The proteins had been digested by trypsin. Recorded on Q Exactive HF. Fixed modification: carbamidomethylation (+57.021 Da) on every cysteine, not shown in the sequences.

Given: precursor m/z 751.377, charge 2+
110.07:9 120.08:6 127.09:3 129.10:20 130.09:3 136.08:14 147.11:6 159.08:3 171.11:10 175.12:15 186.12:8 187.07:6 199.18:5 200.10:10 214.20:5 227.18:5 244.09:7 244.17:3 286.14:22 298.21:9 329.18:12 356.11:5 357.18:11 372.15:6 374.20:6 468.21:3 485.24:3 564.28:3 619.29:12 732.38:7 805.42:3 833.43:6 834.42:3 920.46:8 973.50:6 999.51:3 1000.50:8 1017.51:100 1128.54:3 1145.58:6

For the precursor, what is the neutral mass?
M = (m/z − 1.00728) × 2 = 1500.739 Da.

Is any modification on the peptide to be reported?
No reportable modification.

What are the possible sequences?
LGDAQPSTIAQNMR (0.99)

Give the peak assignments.
mz,ion
159.08,internal DA-CO
171.11,b2
175.12,y1
187.07,internal DA
200.10,internal AQ
244.09,internal GDA
286.14,b3
329.18,a4
357.18,b4
372.15,internal GDAQ
468.21,b5-NH3
485.24,b5
564.28,b6-H2O
619.29,y5
732.38,y6
833.43,y7
920.46,y8
999.51,y9-H2O
1000.50,y9-NH3
1017.51,y9
1128.54,y10-NH3
1145.58,y10

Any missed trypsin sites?
There are none.

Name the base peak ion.
For m/z 1017.51, the assignment is y9: the last 9 residues (PSTIAQNMR), charge 1+.

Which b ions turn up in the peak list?
b2, b3, b4 and b5.